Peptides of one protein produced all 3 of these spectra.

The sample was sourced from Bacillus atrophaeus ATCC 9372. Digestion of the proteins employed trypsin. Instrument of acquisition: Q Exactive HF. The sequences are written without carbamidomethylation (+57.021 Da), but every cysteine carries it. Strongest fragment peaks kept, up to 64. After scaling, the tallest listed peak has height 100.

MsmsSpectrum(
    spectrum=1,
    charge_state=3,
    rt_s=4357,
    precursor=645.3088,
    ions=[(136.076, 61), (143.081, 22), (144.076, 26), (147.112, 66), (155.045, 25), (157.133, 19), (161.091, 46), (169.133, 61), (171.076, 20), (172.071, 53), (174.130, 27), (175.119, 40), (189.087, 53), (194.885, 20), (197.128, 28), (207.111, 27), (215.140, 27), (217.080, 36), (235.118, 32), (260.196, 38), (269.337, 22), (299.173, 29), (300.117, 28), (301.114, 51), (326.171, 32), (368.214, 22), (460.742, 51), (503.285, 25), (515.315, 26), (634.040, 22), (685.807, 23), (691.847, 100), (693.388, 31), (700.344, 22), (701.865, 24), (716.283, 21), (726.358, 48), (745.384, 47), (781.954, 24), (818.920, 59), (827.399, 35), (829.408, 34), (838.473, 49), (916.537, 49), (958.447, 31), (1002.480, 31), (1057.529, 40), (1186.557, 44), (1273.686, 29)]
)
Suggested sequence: TSESFPVEVEYYNKNK
Confidence: 99%
Fragment ions:
136.076	Imm-Y
147.112	y1
161.091	a2
171.076	b2-H2O
189.087	b2
300.117	b3-H2O
503.285	y4
691.847	y11^2
829.408	y6
958.447	y7
1057.529	y8
1186.557	y9

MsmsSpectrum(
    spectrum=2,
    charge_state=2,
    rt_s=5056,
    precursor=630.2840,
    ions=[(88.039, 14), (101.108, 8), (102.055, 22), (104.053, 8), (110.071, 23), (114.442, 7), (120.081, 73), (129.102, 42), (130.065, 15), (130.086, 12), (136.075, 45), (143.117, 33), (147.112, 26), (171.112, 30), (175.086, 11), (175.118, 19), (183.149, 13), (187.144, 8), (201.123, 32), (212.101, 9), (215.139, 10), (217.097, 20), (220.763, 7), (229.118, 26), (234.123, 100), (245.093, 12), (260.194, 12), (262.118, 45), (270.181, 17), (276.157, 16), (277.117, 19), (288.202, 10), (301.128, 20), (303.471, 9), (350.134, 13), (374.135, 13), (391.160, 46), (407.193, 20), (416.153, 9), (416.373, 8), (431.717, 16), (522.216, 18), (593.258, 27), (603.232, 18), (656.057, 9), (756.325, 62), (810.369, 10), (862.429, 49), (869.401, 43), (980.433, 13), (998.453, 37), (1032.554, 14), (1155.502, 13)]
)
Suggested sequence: NFEIYADMEK
Confidence: 99%
Fragment ions:
88.039	Imm-D
101.108	Imm-K
102.055	Imm-E
104.053	Imm-M
120.081	Imm-F
129.102	y1-H2O
130.086	y1-NH3
136.075	Imm-Y
147.112	y1
234.123	a2
245.093	b2-NH3
262.118	b2
276.157	y2
277.117	internal FE
350.134	internal YAD
374.135	b3-NH3
391.160	b3
407.193	y3
522.216	y4
593.258	y5
756.325	y6
869.401	y7
980.433	y8-H2O
998.453	y8

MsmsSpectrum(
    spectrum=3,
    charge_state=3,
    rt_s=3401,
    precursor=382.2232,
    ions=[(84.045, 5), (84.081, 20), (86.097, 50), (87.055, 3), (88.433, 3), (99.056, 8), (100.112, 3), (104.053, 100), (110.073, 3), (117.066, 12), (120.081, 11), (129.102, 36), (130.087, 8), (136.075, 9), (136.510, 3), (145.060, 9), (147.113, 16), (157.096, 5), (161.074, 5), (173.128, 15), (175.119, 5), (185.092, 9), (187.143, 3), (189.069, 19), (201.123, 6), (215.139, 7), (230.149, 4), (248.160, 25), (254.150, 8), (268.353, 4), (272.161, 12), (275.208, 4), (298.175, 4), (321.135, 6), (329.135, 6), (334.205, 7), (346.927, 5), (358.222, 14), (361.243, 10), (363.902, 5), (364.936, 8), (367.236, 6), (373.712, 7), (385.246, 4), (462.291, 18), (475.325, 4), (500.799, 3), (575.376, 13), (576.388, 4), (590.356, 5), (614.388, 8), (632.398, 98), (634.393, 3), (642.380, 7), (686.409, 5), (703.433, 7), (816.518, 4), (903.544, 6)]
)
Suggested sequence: GSPSIIDSLKK
Confidence: 99%
Fragment ions:
84.081	Imm-K-NH3
86.097	Imm-L/I
117.066	a2
129.102	y1-H2O
130.087	y1-NH3
145.060	b2
147.113	y1
275.208	y2
334.205	y9^3
475.325	y4
500.799	y9^2
590.356	y5
686.409	y6-NH3
703.433	y6
816.518	y7
903.544	y8
Another precursor seems to contribute: MGLTLTK (2+, m/z 382.22): b2 189.069, y2 248.160, y3 361.243, y4 462.291, y5 575.376, y6 632.398

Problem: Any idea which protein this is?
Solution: YbbR-like domain-containing protein (BATR1942_19535, A0ABN3ZH51).

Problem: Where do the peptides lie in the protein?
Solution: NFEIYADMEK (94-103), TSESFPVEVEYYNKNK (139-154), GSPSIIDSLKK (358-368).

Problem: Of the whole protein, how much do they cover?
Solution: The coverage comes to 37 of 479 residues, or 8%.